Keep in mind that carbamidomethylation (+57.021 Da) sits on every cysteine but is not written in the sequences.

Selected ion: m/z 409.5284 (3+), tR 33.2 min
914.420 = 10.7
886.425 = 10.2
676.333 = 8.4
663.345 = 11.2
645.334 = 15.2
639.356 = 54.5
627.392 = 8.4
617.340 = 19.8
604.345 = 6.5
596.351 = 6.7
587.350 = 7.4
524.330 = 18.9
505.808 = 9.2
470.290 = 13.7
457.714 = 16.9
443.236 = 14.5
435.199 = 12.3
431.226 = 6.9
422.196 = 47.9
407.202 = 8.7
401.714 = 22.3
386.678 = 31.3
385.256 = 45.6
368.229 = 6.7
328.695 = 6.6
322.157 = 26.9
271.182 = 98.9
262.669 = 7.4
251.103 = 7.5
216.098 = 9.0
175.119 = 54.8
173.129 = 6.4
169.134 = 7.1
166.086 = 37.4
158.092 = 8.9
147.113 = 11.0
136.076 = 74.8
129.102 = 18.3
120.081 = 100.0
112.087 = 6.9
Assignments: 166.086 y(1) +F | 431.226 b(3) +HRH | 322.157 b(5) 2+ +PD | 386.678 b(6) 2+ +E | 422.196 b(7) 2+ +A | 914.420 b(8) +A | 457.714 b(8) 2+ | 886.425 a(8) | 112.087 Imm-R-NH3 | 120.081 Imm-F
Best candidate: HRHPDEAAFF
Confidence: firm, 99%
Mods: none
Chemical formula: C56H75N17O15
Bond coverage: 6 of 9
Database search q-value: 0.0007
Species: Homo sapiens
Cleavage: one end was not made by the enzyme

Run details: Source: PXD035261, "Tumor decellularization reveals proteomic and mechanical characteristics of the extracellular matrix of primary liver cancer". The sample was taken from Homo sapiens. Digestion protease: trypsin. Recorded with HCD fragmentation (instrument: Orbitrap Fusion Lumos).